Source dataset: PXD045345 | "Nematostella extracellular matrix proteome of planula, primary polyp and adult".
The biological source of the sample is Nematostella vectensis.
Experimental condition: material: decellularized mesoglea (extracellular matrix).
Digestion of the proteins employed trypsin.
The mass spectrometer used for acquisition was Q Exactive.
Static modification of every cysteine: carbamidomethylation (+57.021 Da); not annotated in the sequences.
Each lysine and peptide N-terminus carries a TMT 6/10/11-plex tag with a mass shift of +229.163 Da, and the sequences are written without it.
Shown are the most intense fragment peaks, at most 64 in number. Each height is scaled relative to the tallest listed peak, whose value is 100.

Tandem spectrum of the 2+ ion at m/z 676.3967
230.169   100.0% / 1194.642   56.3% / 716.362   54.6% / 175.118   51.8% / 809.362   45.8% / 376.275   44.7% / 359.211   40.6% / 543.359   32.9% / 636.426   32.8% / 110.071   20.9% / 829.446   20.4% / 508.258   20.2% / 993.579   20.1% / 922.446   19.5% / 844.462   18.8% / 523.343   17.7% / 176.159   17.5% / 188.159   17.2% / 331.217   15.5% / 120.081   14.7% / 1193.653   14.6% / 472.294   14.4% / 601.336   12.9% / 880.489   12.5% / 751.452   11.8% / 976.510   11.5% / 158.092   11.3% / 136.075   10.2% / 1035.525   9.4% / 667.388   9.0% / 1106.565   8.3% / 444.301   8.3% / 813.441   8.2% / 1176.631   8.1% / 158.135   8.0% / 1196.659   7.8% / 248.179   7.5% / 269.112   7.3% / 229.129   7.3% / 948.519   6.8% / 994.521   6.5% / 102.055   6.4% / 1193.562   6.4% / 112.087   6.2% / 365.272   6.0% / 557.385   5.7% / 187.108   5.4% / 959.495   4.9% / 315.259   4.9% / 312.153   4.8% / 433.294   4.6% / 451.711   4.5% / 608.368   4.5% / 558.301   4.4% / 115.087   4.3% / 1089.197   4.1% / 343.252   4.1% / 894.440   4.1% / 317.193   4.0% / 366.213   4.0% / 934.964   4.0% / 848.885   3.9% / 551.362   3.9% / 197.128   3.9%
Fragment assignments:
ion	m/z
y1	376.275
y2	523.343
y3	636.426
y4	751.452
y5	880.489
y6	993.579
b1	359.211
b2	472.294
b3	601.336
b4	716.362
b5	829.446
b6	976.510
a1	331.217
a2	444.301
a6	948.519
precursor-18^2+	667.388
immonium E	102.055
immonium F	120.081
intact tag	230.169
Peptide: EIEDLFK (99%)
Formula: C57[13C]8H104N10[15N]2O18
Precursor error: -0.9 ppm
Intensity explained: 47%
Backbone bonds with an ion: 6 of 6
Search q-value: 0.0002
Protein: NACHT domain-containing protein (NEMVEDRAFT_v1g217272, A7STJ6)
Taxon: Nematostella vectensis
Residues whose order the peaks leave open: none